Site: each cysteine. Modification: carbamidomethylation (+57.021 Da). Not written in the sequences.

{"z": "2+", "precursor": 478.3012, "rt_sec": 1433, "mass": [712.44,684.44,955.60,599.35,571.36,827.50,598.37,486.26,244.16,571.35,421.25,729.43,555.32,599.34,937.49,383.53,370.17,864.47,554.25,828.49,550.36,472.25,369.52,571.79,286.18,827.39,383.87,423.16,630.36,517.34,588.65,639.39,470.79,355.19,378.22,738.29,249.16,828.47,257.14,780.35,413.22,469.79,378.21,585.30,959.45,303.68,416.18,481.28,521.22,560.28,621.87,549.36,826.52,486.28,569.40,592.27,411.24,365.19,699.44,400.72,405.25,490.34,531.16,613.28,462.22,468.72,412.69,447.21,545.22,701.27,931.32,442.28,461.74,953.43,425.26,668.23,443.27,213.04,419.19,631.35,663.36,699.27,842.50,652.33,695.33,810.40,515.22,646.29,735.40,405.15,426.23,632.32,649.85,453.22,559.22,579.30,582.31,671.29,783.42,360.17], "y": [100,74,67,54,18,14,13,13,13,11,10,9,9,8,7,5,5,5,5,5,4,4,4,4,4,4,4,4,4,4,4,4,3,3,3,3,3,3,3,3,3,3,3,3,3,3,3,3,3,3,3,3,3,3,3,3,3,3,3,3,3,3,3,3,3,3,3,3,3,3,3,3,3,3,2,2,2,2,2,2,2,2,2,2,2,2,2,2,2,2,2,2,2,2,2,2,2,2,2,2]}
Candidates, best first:
1. SLALQAKPK, 0.60
Precursor neutral mass: 954.588 Da
Peak assignments: y2 +PK (244.16) | y5 +QAK (571.36) | y5++ (286.18) | y6 +L (684.44) | b7 (712.44) | b8++ +P (405.25) | prec-NH3++ (469.79) | prec (955.60)

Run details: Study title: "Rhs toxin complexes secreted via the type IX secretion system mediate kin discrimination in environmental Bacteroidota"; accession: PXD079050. The biological material was derived from Chryseobacterium nematophagum. Protease used: trypsin. Instrument used: timsTOF HT.